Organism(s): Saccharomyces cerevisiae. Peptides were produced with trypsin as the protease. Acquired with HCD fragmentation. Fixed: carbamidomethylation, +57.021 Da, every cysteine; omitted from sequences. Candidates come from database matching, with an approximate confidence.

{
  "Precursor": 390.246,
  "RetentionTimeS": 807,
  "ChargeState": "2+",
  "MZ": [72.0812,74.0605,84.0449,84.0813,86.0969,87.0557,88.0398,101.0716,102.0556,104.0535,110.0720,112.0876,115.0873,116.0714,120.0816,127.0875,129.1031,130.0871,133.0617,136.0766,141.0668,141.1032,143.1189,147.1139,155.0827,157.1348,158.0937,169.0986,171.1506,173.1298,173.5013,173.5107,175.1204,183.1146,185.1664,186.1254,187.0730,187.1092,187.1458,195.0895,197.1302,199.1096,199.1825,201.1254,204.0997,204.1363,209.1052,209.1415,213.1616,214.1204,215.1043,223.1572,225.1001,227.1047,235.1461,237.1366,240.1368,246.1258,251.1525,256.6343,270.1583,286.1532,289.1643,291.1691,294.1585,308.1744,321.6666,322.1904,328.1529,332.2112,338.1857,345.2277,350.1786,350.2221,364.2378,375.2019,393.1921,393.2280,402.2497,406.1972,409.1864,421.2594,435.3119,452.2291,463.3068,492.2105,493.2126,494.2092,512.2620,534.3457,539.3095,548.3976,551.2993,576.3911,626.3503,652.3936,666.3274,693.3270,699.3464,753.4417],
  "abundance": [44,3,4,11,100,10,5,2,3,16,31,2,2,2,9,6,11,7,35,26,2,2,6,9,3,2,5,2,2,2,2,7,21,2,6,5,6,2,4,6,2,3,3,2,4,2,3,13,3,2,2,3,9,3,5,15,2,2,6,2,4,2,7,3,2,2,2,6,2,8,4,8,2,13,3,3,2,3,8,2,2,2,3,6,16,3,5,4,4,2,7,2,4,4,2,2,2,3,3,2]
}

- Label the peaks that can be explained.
  72.0812,V immonium
86.0969,L/I immonium
87.0557,N immonium
110.0720,H immonium
133.0617,y1
185.1664,int VI-CO
187.0730,y2-NH3
204.0997,y2
209.1415,a2
213.1616,int VI
237.1366,b2
332.2112,b3-H2O
350.2221,b3
435.3119,a4
463.3068,b4
548.3976,a5
576.3911,b5

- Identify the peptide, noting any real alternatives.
  HVILLAN [fairly confident]